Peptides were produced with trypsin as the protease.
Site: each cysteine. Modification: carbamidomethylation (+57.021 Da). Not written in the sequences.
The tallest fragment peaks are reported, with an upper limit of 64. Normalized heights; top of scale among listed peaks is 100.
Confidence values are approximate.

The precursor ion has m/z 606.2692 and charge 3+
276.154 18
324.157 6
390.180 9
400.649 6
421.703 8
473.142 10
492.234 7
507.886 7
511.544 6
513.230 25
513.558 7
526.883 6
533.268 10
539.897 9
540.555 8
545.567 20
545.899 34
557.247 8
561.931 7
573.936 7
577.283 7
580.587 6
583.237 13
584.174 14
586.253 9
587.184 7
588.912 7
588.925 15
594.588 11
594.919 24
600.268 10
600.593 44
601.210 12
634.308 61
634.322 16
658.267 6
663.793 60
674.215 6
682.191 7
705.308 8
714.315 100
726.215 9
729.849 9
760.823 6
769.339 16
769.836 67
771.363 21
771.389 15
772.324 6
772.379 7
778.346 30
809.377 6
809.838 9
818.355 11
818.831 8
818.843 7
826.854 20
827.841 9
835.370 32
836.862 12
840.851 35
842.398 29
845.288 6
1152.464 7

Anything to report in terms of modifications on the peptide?
Yes, record phosphorylation on Y5.

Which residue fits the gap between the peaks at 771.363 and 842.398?
The gap equals 71.035 and corresponds to alanine (A), which has a residue mass of 71.037.

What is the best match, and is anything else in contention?
FNQTY[Phospho]QLAHGTAEEK
How sure: 99%

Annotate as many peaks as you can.
y(2)+ (276.154) | b(3)+ (390.180) | y(8)++ (421.703) | internal-QTY[Phospho] (473.142) | y(10)-H2O++ (533.268) | y(14)+++ (557.247) | y(5)+ (577.283) | b(9)-H2O++ (583.237) | internal-NQTY[Phospho] (587.184) | precursor-H2O+++ (600.268) | precursor-NH3+++ (600.593) | y(6)+ (634.308) | y(11)++ (663.793) | y(12)-H2O++ (705.308) | y(12)++ (714.315) | y(13)-H2O++ (769.339) | y(13)-NH3++ (769.836) | y(7)+ (771.363) | y(13)++ (778.346) | b(14)-H2O++ (826.854) | y(14)++ (835.370) | y(8)+ (842.398) | b(6)-NH3+ (845.288)